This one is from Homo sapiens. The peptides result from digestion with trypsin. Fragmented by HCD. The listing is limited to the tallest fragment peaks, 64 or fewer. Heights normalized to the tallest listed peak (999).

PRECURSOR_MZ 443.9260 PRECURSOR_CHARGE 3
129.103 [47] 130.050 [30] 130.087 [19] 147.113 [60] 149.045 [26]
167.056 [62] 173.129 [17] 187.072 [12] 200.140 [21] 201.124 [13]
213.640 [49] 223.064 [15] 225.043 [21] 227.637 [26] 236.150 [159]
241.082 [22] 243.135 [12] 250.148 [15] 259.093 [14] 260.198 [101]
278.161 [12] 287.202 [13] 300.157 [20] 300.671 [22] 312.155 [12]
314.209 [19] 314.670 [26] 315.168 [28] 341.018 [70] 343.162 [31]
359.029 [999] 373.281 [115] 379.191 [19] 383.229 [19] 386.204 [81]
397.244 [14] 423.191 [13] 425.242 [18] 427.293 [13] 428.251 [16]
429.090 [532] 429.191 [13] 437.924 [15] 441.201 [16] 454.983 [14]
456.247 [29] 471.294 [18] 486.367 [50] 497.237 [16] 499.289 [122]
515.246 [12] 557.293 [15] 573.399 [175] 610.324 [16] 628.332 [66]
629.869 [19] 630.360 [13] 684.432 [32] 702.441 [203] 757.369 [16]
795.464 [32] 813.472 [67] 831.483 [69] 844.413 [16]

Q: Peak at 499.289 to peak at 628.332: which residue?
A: Observed difference: 129.043. Matching residue: glutamate (E). Residue mass: 129.043.

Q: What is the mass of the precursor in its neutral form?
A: Neutral mass: 1328.756 Da; formula: (m/z − 1.00728) × 3.

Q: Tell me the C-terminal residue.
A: K (lysine).

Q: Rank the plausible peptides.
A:
  AKDALEESLLLK [almost certain]

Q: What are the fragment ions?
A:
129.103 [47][y1-H2O] 130.050 [30][unassigned] 130.087 [19][y1-NH3] 147.113 [60][y1] 149.045 [26][unassigned]
167.056 [62][unassigned] 173.129 [17][unassigned] 187.072 [12][unassigned] 200.140 [21][b2] 201.124 [13][unassigned]
213.640 [49][unassigned] 223.064 [15][unassigned] 225.043 [21][unassigned] 227.637 [26][unassigned] 236.150 [159][unassigned]
241.082 [22][unassigned] 243.135 [12][unassigned] 250.148 [15][b5²⁺] 259.093 [14][unassigned] 260.198 [101][y2]
278.161 [12][unassigned] 287.202 [13][y5²⁺] 300.157 [20][int(DAL)] 300.671 [22][unassigned] 312.155 [12][unassigned]
314.209 [19][int(SLL)] 314.670 [26][b6²⁺] 315.168 [28][b3] 341.018 [70][unassigned] 343.162 [31][unassigned]
359.029 [999][unassigned] 373.281 [115][y3] 379.191 [19][b7²⁺] 383.229 [19][unassigned] 386.204 [81][b4]
397.244 [14][unassigned] 423.191 [13][unassigned] 425.242 [18][unassigned] 427.293 [13][int(SLLL)] 428.251 [16][int(KDAL)]
429.090 [532][unassigned] 429.191 [13][unassigned] 437.924 [15][prec-H2O³⁺] 441.201 [16][unassigned] 454.983 [14][unassigned]
456.247 [29][unassigned] 471.294 [18][a5] 486.367 [50][y4] 497.237 [16][unassigned] 499.289 [122][b5]
515.246 [12][unassigned] 557.293 [15][unassigned] 573.399 [175][y5] 610.324 [16][b6-H2O] 628.332 [66][b6]
629.869 [19][y11²⁺] 630.360 [13][unassigned] 684.432 [32][y6-H2O] 702.441 [203][y6] 757.369 [16][b7]
795.464 [32][unassigned] 813.472 [67][y7-H2O] 831.483 [69][y7] 844.413 [16][b8]

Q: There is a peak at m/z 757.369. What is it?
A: That's b7 at m/z 757.369, in other words the first 7 residues (AKDALEE), charge 1+.

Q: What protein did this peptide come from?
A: Interferon lambda-3 (IFNL3, Q8IZI9), residues 56 to 67; the same sequence is also encoded elsewhere (other genes: 1).

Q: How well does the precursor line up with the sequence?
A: Calculated m/z 443.9257 implies an error of +0.8 ppm.